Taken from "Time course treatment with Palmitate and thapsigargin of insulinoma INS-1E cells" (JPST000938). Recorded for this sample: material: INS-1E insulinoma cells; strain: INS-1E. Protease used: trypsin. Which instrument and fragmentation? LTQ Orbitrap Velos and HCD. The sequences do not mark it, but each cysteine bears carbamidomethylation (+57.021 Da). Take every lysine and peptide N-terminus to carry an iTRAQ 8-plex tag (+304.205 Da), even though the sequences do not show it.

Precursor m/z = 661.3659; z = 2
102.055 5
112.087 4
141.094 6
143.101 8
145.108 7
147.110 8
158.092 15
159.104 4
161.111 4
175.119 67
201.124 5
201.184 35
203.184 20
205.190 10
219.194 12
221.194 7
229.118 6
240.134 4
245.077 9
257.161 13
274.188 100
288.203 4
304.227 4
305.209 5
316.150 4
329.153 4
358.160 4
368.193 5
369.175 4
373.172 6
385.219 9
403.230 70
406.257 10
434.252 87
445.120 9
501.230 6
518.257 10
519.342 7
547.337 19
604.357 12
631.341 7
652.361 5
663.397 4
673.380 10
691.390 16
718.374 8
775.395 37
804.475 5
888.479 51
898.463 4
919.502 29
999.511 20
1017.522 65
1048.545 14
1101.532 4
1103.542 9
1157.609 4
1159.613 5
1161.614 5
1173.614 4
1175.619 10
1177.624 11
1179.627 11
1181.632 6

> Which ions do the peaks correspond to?
* 175.12 = y1 +R
* 274.19 = y2 +V
* 403.23 = y3 +E
* 518.26 = y4 +D
* 631.34 = y5 +L
* 718.37 = y6 +S
* 775.40 = y7 +G
* 888.48 = y8 +L
* 434.25 = b1 +E
* 547.34 = b2 +L
* 604.36 = b3 +G
* 691.39 = b4 +S
* 804.48 = b5 +L
* 919.50 = b6 +D
* 1048.55 = b7 +E
* 158.09 = y1-NH3
* 257.16 = y2-NH3
* 385.22 = y3-H2O
* 501.23 = y4-NH3
* 673.38 = b4-H2O
* 406.26 = a1
* 519.34 = a2
* 663.40 = a4
* 652.36 = prec-H2O^2
* 201.12 = int SL
* 229.12 = int LD
* 245.08 = int DE
* 316.15 = int SLD
* 358.16 = int LDE
* 373.17 = int GSLD
* 102.06 = imm. E
* 112.09 = imm. R-NH3
* 305.21 = cleaved tag

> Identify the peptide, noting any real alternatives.
ELGSLDEVR (confidence 99%)

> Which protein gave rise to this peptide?
Biliverdin reductase A (Blvra, P46844, Rattus norvegicus), residues 46 to 54.